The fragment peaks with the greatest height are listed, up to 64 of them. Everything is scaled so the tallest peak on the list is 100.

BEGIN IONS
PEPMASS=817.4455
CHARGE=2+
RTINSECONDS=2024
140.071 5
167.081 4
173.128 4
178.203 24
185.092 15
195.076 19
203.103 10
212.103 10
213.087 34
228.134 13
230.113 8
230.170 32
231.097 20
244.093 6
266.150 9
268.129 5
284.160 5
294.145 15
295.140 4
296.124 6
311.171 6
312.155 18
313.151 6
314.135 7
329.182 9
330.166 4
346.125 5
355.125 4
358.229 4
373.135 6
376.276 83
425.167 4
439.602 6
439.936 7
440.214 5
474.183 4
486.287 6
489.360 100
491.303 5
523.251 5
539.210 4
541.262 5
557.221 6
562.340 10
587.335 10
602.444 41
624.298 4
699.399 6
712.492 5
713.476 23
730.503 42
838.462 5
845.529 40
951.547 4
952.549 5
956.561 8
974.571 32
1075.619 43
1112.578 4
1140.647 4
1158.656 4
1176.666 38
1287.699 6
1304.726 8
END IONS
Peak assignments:
| m/z | ion |
|---|---|
| 203.103 | a2 |
| 212.103 | QT-H2O internal |
| 213.087 | b2-H2O |
| 228.134 | VQ internal |
| 230.113 | QT internal |
| 230.170 | tag ion |
| 231.097 | b2 |
| 244.093 | DQ internal |
| 311.171 | TVQ-H2O internal |
| 312.155 | b3-H2O |
| 329.182 | TVQ internal |
| 330.166 | b3 |
| 346.125 | TED internal |
| 355.125 | EDQ-H2O internal |
| 373.135 | EDQ internal |
| 376.276 | y1 |
| 440.214 | b4-H2O |
| 474.183 | TEDQ internal |
| 489.360 | y2 |
| 541.262 | b5-H2O |
| 602.444 | y3 |
| 712.492 | y4-H2O |
| 713.476 | y4-NH3 |
| 730.503 | y4 |
| 845.529 | y5 |
| 956.561 | y6-H2O |
| 974.571 | y6 |
| 1075.619 | y7 |
| 1158.656 | y8-H2O |
| 1176.666 | y8 |
| 1287.699 | y9-NH3 |
| 1304.726 | y9 |
Ranking:
1. ETVQTTEDQILK(tmt) | almost certain
PTMs: a TMT 6/10/11-plex tag on K12
Formula: C67[13C]4H121N16[15N]O26
Calculated monoisotopic mass: 1632.8773 Da
Precursor error: -0.5 ppm
Backbone bonds with an ion: 10 of 11
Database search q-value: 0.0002
Residues the ladder does not order: E1-T2

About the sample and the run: The origin of the sample is Mus musculus. Conditions of this sample: run type: fraction series; material: liver; genotype: Hlcs floxed; time: 24 h fasted; tmt mix: eGFP-injected control and iCre-injected Hlcs liver knockout; fraction: 2. Proteolysis: trypsin. MS/MS on Orbitrap Fusion Lumos, fragmentation by HCD.